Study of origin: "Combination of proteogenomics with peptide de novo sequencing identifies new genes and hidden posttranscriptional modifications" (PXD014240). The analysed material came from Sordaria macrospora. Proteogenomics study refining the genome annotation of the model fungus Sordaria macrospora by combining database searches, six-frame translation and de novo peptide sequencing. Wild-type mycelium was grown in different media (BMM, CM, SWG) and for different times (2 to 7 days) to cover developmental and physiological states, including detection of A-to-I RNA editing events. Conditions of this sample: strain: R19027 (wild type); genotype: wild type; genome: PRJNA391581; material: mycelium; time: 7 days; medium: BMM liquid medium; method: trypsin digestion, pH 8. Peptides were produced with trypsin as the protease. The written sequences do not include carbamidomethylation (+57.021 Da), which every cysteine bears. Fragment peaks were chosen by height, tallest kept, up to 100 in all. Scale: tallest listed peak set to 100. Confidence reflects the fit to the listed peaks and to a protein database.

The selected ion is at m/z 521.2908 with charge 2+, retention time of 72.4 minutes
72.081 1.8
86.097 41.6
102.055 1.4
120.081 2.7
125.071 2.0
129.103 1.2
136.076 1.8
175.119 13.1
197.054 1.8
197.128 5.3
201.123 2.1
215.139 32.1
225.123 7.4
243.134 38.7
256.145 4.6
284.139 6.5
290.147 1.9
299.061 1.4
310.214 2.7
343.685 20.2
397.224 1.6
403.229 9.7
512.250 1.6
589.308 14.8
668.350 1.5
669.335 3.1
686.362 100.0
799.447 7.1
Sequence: ELIPWLDR
Match probability: 99%
Mods: none; Elemental formula: C49H76N12O13; Calculated monoisotopic mass: 1040.5655 Da; Error: +1.5 ppm; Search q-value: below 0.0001; Source protein: Isochorismatase-like domain-containing protein (SMACR_06694, A0A8S8ZKN8); Residues: 235-242; Protein's organism: Sordaria macrospora; Precursor neutral mass: 1040.567 Da; Stretches of unproven order: E1-L2
Fragment assignments: {"175.119": "y1 +R", "290.147": "y2 +D", "403.229": "y3 +L", "589.308": "y4 +W", "686.362": "y5 +P", "343.685": "y5^2", "799.447": "y6 +I", "243.134": "b2 +EL", "668.350": "y5-H2O", "669.335": "y5-NH3", "225.123": "b2-H2O", "102.055": "a1", "215.139": "a2", "256.145": "internal-PW-CO", "284.139": "internal-PW", "397.224": "internal-IPW", "512.250": "internal-PWLD", "86.097": "immonium L/I"}